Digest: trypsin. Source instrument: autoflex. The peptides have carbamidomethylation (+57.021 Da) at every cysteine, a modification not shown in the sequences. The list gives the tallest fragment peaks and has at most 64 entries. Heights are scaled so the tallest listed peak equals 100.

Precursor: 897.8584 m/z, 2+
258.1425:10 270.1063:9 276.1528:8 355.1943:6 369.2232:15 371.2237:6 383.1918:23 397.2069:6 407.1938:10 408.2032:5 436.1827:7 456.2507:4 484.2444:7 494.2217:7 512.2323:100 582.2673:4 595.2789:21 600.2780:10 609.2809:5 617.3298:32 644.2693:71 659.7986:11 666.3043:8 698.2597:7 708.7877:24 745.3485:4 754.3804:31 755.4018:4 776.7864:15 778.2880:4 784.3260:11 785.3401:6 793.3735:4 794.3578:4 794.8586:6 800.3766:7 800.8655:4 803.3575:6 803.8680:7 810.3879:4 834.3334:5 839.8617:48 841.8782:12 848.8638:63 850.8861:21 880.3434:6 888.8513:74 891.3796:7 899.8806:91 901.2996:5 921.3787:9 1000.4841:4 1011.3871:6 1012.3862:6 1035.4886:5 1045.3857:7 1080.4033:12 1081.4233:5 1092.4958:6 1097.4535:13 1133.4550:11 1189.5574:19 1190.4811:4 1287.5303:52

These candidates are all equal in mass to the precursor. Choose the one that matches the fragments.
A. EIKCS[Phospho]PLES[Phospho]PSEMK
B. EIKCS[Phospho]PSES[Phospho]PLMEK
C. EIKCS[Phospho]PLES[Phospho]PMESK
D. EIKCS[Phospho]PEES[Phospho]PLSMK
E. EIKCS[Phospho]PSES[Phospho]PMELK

Candidate B. Ion types: b and y; matched: 6 for A, 9 for B, 5 for C, 5 for D and 7 for E.

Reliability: secure
Ion assignments: {"888.8513": "precursor-H2O++", "848.8638": "precursor-H3PO4++", "617.3298": "y5", "776.7864": "y12++", "1097.4535": "y9", "1080.4033": "b9-H3PO4", "784.3260": "y6", "407.1938": "y3", "600.2780": "b5-H3PO4", "258.1425": "y2-H2O", "276.1528": "y2", "698.2597": "b5", "1012.3862": "b8 M+1", "1011.3871": "b8", "371.2237": "b3", "408.2032": "y7-H3PO4++", "778.2880": "b6-NH3"}